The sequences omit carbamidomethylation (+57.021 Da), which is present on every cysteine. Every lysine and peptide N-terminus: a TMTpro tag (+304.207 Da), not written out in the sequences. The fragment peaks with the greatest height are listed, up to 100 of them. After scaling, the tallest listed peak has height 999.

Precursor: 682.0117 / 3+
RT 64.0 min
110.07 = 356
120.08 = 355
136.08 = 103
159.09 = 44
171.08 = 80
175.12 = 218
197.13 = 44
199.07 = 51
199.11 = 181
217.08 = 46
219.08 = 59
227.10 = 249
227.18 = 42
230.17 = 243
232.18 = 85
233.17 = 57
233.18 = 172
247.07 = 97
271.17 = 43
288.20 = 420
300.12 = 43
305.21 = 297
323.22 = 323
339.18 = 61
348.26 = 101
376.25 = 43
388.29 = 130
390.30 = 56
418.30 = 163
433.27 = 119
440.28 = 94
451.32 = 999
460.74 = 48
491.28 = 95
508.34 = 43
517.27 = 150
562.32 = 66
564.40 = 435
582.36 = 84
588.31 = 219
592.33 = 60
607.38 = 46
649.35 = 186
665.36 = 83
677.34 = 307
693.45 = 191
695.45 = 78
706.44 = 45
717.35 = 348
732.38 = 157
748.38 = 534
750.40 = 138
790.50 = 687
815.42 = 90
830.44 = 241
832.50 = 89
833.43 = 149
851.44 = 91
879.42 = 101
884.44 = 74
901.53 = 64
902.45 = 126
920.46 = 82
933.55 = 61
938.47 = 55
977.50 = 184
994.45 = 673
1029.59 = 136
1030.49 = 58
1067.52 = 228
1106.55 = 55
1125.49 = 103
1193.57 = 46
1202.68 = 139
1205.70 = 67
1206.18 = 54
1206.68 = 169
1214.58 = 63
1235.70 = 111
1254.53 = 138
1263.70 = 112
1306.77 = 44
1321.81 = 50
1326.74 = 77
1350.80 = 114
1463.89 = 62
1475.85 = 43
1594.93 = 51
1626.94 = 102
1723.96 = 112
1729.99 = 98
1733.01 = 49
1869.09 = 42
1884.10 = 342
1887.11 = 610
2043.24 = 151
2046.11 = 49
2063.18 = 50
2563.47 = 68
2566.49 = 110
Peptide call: QEDAMDMEPEIK [firm, 99%]
Modified residues: only the fixed ones; Calculated mass: 2043.0150 Da; Intensity explained: 32%; Bonds covered: 11 of 11; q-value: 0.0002; Measured neutral mass: 2043.013 Da
Peak annotations:
305.21  tag ion
433.27  b1
451.32  y1
562.32  b2
564.40  y2
649.35  a3
677.34  b3
693.45  y3
748.38  b4
790.50  y4
879.42  b5
901.53  y5-H2O
994.45  b6
1125.49  b7
1254.53  b8

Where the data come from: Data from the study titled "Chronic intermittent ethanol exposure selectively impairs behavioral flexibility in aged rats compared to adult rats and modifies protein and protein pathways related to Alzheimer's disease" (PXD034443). Source species: Rattus norvegicus. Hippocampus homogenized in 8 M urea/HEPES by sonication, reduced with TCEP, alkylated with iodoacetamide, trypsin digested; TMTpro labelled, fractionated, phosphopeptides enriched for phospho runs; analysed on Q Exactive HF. Conditions of this sample: material: hippocampus; time: aged (70 weeks old at start); tmt mix: ethanol gavage and water gavage rats; fraction: 8. Enzyme used for proteolysis: trypsin. MS used: Q Exactive HF.